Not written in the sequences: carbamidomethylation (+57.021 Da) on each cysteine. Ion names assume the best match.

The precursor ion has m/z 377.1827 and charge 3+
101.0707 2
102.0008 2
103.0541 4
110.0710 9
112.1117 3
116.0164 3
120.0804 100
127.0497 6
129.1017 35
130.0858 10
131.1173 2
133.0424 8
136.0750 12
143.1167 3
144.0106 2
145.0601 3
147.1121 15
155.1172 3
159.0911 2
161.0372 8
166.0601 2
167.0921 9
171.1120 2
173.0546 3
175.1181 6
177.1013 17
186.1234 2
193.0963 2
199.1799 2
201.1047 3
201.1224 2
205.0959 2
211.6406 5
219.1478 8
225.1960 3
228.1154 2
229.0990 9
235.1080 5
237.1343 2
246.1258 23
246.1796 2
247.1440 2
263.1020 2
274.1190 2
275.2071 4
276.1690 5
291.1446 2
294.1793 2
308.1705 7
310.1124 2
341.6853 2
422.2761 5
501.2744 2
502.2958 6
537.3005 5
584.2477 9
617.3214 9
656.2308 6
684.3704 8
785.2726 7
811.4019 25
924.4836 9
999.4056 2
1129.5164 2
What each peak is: 147.1121 -> y1 +K, 275.2071 -> y2 +K, 422.2761 -> y3 +F, 211.6406 -> y3^2, 537.3005 -> y4 +D, 684.3704 -> y5 +F, 274.1190 -> b2 +CI, 129.1017 -> y1-18, 130.0858 -> y1-17, 133.0424 -> a1, 246.1258 -> a2, 120.0804 -> immonium F
Call: CIGDFDFKK, 99%
Modified residues: only the fixed ones
Chemical formula: C51H76N12O15S
Theoretical neutral mass: 1128.5274 Da
Bonds covered: 6 of 8
Protein: protein-serine/threonine phosphatase (DASC09_034990, A0AAV5QN60)
Residues: 240-248
Order taken from the database: C1-I2, G3-D4

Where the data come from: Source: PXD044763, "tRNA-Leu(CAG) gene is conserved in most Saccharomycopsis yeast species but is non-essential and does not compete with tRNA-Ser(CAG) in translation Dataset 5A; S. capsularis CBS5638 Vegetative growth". The material is from Saccharomycopsis capsularis. Proteins were cut into peptides with trypsin. Acquisition was done on Q Exactive. Peaks come from MaxQuant's processed lists, in which most multiply charged fragments are given as 1+.